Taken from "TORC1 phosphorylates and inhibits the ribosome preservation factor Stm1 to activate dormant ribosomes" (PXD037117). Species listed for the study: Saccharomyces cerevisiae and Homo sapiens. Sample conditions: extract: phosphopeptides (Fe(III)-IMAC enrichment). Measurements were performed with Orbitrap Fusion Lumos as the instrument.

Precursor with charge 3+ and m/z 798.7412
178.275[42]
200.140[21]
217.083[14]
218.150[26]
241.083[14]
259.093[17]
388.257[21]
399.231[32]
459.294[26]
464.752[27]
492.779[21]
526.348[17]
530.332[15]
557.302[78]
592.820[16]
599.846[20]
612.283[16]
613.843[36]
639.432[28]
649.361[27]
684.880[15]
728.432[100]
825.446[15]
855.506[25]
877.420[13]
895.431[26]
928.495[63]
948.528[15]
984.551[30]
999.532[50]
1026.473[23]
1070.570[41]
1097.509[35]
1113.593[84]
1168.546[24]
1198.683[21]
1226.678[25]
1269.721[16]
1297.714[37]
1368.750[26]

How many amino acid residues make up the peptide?
23 amino acid residues.

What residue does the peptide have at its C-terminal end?
Lysine, K.

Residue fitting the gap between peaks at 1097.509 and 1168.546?
Gap 71.037: alanine (A), residue mass 71.037.

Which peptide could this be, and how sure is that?
RKGAILSEEELAAMS[Phospho]PTAAAVAK [98%]

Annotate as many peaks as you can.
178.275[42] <none>
200.140[21] <y2-H2O>
217.083[14] <int(SE)>
218.150[26] <y2>
241.083[14] <int(EE-H2O)>
259.093[17] <int(EE)>
388.257[21] <y4>
399.231[32] <y9-H3PO4 2+>
459.294[26] <y5>
464.752[27] <y10-H3PO4 2+>
492.779[21] <b9 2+>
526.348[17] <b5>
530.332[15] <y6>
557.302[78] <b10 2+>
592.820[16] <none>
599.846[20] <none>
612.283[16] <none>
613.843[36] <b11 2+>
639.432[28] <b6>
649.361[27] <b12 2+>
684.880[15] <b13 2+>
728.432[100] <y8>
825.446[15] <none>
855.506[25] <b8>
877.420[13] <y9-H2O>
895.431[26] <y9>
928.495[63] <y10-H3PO4>
948.528[15] <none>
984.551[30] <b9>
999.532[50] <y11-H3PO4>
1026.473[23] <y10>
1070.570[41] <y12-H3PO4>
1097.509[35] <y11>
1113.593[84] <b10>
1168.546[24] <y12>
1198.683[21] <a11>
1226.678[25] <b11>
1269.721[16] <a12>
1297.714[37] <b12>
1368.750[26] <b13>

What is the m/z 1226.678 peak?
For m/z 1226.678, the assignment is b11: the first 11 residues (RKGAILSEEEL), charge 1+.